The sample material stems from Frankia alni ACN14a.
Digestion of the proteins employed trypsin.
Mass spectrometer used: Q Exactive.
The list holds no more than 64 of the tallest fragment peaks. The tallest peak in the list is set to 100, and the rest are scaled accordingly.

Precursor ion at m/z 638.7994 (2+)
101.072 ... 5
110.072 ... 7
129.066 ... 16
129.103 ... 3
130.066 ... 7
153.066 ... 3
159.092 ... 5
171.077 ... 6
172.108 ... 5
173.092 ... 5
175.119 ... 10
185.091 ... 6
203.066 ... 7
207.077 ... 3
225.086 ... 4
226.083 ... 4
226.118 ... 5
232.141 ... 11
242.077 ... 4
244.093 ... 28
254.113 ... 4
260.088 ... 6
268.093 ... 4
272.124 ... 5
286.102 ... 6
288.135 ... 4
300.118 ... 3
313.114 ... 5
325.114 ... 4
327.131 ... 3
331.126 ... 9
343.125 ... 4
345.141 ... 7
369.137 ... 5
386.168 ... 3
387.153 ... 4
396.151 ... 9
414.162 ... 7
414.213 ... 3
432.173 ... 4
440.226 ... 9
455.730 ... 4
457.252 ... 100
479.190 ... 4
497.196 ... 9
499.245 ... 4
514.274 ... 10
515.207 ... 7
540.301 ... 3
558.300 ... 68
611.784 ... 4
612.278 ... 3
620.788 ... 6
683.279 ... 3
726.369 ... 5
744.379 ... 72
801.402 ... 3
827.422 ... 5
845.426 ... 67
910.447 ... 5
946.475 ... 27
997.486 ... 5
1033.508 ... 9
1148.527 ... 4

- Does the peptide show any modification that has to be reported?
  Modifications to report: none.

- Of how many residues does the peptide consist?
  12 residues.

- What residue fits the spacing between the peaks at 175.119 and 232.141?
  Taking the difference yields 57.022, in agreement with glycine (G), residue mass 57.021.

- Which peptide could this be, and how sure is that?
  AGDSTTWTPQGR
Assignment confidence: 99%

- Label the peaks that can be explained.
  457.252 y4 | 744.379 y6 | 558.300 y5 | 845.426 y7 | 244.093 b3 | 946.475 y8 | 129.066 b2 | 232.141 y2 | 175.119 y1 | 1033.508 y9 | 331.126 b4 | 440.226 y4-NH3 | 515.207 b6-H2O | 203.066 DS internal | 414.162 b5-H2O | 260.088 GDS internal | 726.369 y6-H2O | 101.072 a2 | 226.118 PQ internal | 159.092 imm. W | 313.114 b4-H2O | 827.422 y7-H2O | 288.135 TW internal | 432.173 b5 | 242.077 GDS-H2O internal | 1148.527 y10 | 226.083 b3-H2O | 414.213 y7-H2O^2+